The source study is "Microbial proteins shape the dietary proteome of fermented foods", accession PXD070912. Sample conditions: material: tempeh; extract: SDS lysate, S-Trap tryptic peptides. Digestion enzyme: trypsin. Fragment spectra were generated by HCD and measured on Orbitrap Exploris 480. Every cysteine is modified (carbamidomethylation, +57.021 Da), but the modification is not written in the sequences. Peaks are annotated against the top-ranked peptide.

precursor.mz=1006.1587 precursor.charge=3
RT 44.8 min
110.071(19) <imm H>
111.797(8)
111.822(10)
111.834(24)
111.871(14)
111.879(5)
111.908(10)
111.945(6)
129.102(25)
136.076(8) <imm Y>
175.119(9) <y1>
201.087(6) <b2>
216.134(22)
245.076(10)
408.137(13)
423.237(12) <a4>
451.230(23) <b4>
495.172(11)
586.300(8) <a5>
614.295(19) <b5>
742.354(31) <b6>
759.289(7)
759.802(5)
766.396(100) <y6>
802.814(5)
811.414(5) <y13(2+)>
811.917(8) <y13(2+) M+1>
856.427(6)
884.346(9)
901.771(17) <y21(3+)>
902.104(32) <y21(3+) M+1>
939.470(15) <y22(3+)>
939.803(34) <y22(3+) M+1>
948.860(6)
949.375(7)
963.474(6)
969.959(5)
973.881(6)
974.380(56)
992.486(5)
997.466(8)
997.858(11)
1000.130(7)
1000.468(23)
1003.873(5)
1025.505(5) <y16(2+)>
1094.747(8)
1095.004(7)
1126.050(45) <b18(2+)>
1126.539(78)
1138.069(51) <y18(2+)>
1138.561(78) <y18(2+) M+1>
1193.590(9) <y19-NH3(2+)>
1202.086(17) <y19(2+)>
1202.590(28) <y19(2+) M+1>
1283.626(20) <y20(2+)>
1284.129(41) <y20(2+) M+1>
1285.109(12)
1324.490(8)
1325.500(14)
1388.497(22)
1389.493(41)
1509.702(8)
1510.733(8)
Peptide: AELHYQPQHQYPLRYPNDPHQQTR
Confidence in the match: probable
Next best: -
Mass error: +1.8 ppm
Matched intensity: 54%
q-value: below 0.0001
Observed mass: 3015.454 Da
Order not shown by the fragments: A1-E2, P7-Q8, H9-Y11, P12-D18, P19-T23